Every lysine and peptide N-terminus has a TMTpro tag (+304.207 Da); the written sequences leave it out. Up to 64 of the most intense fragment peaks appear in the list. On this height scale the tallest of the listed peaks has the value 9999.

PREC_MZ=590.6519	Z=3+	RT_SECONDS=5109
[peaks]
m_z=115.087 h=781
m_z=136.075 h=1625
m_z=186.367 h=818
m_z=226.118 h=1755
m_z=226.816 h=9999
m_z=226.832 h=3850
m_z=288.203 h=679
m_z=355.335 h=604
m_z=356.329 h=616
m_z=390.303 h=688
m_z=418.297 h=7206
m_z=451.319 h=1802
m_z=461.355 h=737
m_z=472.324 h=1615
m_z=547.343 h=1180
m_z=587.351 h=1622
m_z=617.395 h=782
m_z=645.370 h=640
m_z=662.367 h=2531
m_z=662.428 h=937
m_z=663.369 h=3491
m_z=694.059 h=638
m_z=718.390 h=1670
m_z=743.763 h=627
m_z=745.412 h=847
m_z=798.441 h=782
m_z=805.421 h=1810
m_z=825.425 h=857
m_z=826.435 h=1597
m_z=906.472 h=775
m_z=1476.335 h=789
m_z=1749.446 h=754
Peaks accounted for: y2 288.203, y4 472.324, y5 587.351, y6 718.390, y7 805.421, y8 906.472, b1 418.297, a1 390.303
Candidates, best first:
1. LPFSDTSMDAIIR | high, 99%
Monoisotopic mass: 1768.9354 Da
Precursor mass error: -0.9 ppm
Intensity explained: 29%
Bond coverage: 7 of 12
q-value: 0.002
Observed mass: 1768.934 Da
Stretches of unproven order: P2-D5, A10-I11, I12-R13

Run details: Proteins were digested with trypsin. Instrument = Orbitrap Fusion Lumos.